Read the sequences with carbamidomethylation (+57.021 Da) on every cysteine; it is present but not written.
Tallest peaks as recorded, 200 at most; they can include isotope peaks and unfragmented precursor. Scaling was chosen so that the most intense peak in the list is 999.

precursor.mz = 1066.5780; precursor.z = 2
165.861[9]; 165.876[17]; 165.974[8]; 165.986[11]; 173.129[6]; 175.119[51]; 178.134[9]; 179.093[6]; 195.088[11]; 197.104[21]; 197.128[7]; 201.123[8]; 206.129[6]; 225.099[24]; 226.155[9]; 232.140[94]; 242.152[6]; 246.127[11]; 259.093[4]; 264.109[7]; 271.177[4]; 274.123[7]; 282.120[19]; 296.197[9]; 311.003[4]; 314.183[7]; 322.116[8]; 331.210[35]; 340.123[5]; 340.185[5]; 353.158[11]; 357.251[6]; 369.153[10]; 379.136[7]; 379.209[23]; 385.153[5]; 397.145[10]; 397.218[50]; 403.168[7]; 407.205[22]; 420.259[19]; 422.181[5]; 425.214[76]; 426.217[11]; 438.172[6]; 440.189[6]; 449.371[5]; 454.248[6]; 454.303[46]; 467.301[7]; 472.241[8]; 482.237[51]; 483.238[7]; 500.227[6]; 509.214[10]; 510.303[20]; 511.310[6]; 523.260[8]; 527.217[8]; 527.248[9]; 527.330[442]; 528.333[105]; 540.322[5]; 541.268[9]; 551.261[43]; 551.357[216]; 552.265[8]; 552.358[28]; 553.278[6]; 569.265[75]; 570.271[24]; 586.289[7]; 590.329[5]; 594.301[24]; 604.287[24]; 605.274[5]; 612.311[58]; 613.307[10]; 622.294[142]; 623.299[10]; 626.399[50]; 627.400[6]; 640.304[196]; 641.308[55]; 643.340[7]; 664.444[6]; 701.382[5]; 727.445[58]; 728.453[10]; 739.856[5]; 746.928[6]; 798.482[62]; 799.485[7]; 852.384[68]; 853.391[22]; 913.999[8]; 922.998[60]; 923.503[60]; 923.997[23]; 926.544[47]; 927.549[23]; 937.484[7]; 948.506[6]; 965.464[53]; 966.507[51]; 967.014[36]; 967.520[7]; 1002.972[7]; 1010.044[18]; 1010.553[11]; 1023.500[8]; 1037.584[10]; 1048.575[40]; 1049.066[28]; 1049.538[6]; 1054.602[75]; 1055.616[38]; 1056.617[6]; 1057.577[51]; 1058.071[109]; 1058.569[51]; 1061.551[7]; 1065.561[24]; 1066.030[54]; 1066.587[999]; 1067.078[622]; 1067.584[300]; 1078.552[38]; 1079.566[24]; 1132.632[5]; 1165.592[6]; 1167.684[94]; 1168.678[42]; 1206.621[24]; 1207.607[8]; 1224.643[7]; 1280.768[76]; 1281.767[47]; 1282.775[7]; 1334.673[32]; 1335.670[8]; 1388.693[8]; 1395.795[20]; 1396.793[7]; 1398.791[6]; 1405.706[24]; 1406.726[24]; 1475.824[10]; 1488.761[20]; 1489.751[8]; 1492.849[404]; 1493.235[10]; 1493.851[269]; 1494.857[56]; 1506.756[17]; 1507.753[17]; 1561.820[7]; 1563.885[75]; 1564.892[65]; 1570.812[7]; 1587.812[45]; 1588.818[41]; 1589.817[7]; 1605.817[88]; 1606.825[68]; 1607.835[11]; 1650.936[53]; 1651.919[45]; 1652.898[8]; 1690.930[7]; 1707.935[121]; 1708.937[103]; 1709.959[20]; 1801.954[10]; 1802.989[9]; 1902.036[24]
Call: LSSHGSAPDILQQATVPVVGR, 99%
Mods: none | Chemical formula: C92H154N28O30 | Matched intensity: 58% | Bond coverage: 19 of 20 | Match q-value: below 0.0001 | Protein: Peptidase S1 domain-containing protein (NEMVEDRAFT_v1g101093, A7S1T0) | Protein positions: 150-170 | Precursor neutral mass: 2131.141 Da | Order taken from the database: P17-V18
Explained peaks: 175.119 y1, 232.140 y2, 331.210 y3, 527.330 y5, 626.399 y6, 727.445 y7, 798.482 y8, 926.544 y9, 1054.602 y10, 1167.684 y11, 1280.768 y12, 1395.795 y13, 1492.849 y14, 746.928 y14^2+, 1563.885 y15, 1707.935 y17, 922.998 y18^2+, 1010.044 y20^2+, 201.123 b2, 425.214 b4, 482.237 b5, 569.265 b6, 640.304 b7, 852.384 b9, 965.464 b10, 1078.552 b11, 1206.621 b12, 1334.673 b13, 1405.706 b14, 1506.756 b15, 1605.817 b16, 1801.954 b18, 314.183 y3-NH3, 510.303 y5-NH3, 1475.824 y14-NH3, 913.999 y18-H2O^2+, 407.205 b4-H2O, 551.261 b6-H2O, 622.294 b7-H2O, 1587.812 b16-H2O, 173.129 a2, 397.218 a4, 612.311 a7, 1057.577 prec-H2O^2+, 1058.071 prec-NH3^2+, 195.088 int(HG), 197.104 int(SH-CO), 197.128 int(VP), 225.099 int(SH), 242.152 int(LQ), 264.109 int(SHG-H2O), 282.120 int(SHG), 296.197 int(VPV), 353.158 int(HGSA), 369.153 int(SSHG), 426.217 b4 iso1, 483.238 b5 iso1, 511.310 y5-NH3 iso1, 528.333 y5 iso1, 552.265 b6-H2O iso1, 570.271 b6 iso1, 623.299 b7-H2O iso1, 627.400 y6 iso1, 641.308 b7 iso1, 728.453 y7 iso1, 799.485 y8 iso1, 853.391 b9 iso1, 923.503 y18^2+ iso1, 923.997 y18^2+ iso2, 927.549 y9 iso1, 1010.553 y20^2+ iso1, 1058.569 prec-NH3^2+ iso1, 1168.678 y11 iso1, 1281.767 y12 iso1, 1282.775 y12 iso2, 1335.670 b13 iso1, 1396.793 y13 iso1, 1493.851 y14 iso1, 1494.857 y14 iso2, 1507.753 b15 iso1, 1564.892 y15 iso1, 1588.818 b16-H2O iso1, 1589.817 b16-H2O iso2, 1606.825 b16 iso1, 1607.835 b16 iso2, 1708.937 y17 iso1

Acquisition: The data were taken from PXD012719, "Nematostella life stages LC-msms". Sample: Nematostella vectensis. Digested with trypsin. Acquired on Q Exactive with HCD.